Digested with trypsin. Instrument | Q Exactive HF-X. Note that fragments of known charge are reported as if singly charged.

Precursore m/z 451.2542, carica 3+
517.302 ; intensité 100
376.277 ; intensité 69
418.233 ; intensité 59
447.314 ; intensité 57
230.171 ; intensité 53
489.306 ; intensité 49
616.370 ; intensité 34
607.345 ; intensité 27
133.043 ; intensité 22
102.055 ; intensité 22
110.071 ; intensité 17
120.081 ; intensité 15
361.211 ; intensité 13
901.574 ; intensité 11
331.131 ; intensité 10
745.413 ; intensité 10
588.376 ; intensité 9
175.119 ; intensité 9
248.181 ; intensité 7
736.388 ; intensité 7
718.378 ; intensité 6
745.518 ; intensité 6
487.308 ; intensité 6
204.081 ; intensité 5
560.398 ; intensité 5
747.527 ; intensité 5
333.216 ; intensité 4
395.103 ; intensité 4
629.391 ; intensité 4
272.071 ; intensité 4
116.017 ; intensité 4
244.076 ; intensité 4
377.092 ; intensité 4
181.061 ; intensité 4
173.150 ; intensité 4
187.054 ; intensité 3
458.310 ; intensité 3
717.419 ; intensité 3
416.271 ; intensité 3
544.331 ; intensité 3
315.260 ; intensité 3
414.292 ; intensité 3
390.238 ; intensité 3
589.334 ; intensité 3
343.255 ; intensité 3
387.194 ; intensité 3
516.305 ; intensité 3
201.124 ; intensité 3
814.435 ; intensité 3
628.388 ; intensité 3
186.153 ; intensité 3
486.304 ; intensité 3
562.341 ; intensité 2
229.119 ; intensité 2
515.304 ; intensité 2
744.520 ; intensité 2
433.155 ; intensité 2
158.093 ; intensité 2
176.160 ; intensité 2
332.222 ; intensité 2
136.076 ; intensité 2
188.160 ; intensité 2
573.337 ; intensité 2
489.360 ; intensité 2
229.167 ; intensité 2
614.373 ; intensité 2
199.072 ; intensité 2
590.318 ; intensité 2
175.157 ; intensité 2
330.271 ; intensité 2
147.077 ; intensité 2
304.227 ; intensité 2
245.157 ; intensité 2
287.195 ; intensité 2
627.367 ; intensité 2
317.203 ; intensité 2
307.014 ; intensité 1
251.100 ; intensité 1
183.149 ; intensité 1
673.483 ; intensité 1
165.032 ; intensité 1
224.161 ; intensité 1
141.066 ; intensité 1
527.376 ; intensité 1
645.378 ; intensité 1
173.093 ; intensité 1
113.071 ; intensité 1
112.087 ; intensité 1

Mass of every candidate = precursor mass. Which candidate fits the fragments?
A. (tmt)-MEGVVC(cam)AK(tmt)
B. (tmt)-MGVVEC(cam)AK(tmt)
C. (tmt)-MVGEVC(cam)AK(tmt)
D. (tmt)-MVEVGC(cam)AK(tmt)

Best fit: B

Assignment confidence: firm, 99%
Fragment ions: {"immonium E": 102.055, "immonium C(cam)": 133.043, "internal VE-CO": 201.124, "y2++": 224.161, "internal VE": 229.119, "cleaved tag": 230.171, "a1": 333.216, "b1": 361.211, "y1": 376.277, "a2": 390.238, "b2": 418.233, "y2": 447.314, "a3": 489.306, "b3": 517.302, "a4": 588.376, "y3-H2O": 589.334, "y3-NH3": 590.318, "y3": 607.345, "b4": 616.370, "a5": 717.419, "y4-H2O": 718.378, "y4": 736.388, "b5": 745.413}